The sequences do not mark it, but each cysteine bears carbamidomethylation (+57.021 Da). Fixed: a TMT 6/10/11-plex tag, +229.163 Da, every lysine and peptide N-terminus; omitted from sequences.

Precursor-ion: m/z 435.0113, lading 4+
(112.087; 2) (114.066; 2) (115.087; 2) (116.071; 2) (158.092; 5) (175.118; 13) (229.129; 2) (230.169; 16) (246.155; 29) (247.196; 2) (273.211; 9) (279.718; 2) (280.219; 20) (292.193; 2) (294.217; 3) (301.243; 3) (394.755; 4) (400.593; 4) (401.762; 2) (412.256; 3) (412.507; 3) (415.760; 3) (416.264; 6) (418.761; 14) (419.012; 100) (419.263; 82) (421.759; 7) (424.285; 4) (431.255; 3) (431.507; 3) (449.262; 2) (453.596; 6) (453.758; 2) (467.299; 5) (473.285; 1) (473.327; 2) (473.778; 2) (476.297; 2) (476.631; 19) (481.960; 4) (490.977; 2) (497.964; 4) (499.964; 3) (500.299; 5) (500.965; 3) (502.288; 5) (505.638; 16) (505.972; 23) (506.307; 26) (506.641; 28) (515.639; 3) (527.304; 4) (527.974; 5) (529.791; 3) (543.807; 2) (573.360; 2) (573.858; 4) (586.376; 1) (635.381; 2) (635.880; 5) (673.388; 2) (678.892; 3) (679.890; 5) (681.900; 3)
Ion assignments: 175.118: y1, 246.155: y2, 416.264: y5²⁺, 473.778: y6²⁺, 502.288: y7²⁺, 294.217: b1²⁺, 453.758: b4²⁺, 497.964: b7³⁺, 158.092: y1-NH3, 229.129: y2-NH3, 419.012: parent-CH4SO⁴⁺, 112.087: imm R-NH3, 230.169: intact tag, 419.263: parent-CH4SO⁴⁺ 13C
Peptide call: KM(+15.99)GDKVEAR [0.90]
Mods: oxidation on M2
Elemental formula: C66[13C]12H136N17[15N]3O21S
Precursor neutral mass: 1736.016 Da
Stretches of unproven order: K5-E7

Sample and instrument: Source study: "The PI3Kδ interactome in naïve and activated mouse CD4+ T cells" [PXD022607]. Organism: Mus musculus. Enzymatic digestion was performed using trypsin. Instrument: Q Exactive Plus, HCD.